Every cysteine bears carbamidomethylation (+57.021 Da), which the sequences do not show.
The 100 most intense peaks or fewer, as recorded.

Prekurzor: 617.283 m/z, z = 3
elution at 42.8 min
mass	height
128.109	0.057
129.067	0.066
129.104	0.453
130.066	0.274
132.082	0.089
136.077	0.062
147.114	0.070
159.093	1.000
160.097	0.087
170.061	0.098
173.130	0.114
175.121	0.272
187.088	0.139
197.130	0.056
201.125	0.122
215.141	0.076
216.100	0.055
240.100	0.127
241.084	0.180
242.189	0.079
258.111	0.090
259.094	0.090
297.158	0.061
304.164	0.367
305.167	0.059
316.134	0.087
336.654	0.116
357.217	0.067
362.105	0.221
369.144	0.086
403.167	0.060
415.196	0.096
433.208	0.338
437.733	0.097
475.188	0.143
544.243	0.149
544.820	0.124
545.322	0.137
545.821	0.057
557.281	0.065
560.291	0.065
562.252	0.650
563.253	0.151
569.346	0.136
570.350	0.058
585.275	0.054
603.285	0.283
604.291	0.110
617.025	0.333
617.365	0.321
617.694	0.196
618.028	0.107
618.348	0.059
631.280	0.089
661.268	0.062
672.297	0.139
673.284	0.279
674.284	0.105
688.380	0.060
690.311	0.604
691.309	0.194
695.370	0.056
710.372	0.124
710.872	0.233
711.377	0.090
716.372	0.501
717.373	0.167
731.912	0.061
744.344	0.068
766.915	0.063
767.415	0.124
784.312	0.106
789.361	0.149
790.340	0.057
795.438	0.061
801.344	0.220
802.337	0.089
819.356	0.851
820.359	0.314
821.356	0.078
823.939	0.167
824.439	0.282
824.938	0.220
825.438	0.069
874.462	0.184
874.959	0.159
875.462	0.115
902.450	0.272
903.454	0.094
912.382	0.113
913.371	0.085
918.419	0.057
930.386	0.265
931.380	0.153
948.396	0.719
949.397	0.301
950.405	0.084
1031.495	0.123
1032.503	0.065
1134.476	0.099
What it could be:
  IKDMDLWEQ(deam)QEEER | high, 99%
Modified residues: deamidation on Q9
Calculated monoisotopic mass: 1848.8200 Da
Species: Homo sapiens
Order taken from the database: I1-K2, M4-D5
Ions assigned: 159.093: Imm-W | 819.356: y6 | 948.396: y7 | 562.252: y4 | 690.311: y5 | 716.372: b6 | 304.164: y2 | 433.208: y3 | 820.359: y6 iso1 | 949.397: y7 iso1 | 603.285: b5 | 673.284: y5-NH3 | 902.450: b7 | 175.121: y1 | 930.386: y7-H2O | 362.105: internal DMD | 801.344: y6-H2O | 691.309: y5 iso1 | 874.462: a7 | 241.084: internal EQ(deam)-H2O | 717.373: b6 iso1 | 563.253: y4 iso1 | 544.243: y4-H2O | 475.188: internal DMDL | 672.297: y5-H2O | 1031.495: b8 | 336.654: y5-H2O²⁺ | 875.462: a7 iso1 | 604.291: b5 iso1 | 674.284: y5-NH3 iso1 | 1134.476: y8 | 415.196: y3-H2O | 903.454: b7 iso1 | 258.111: internal Q(deam)Q | 259.094: internal EQ(deam) | 316.134: internal WE | 160.097: Imm-W iso1 | 950.405: y7 iso2 | 242.189: b2 | 821.356: y6 iso2 | 357.217: b3 | 1032.503: b8 iso1 | 688.380: a6 | 305.167: y2 iso1 | 585.275: b5-H2O

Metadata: Source organism: Homo sapiens. The protease here was trypsin. These are HCD spectra.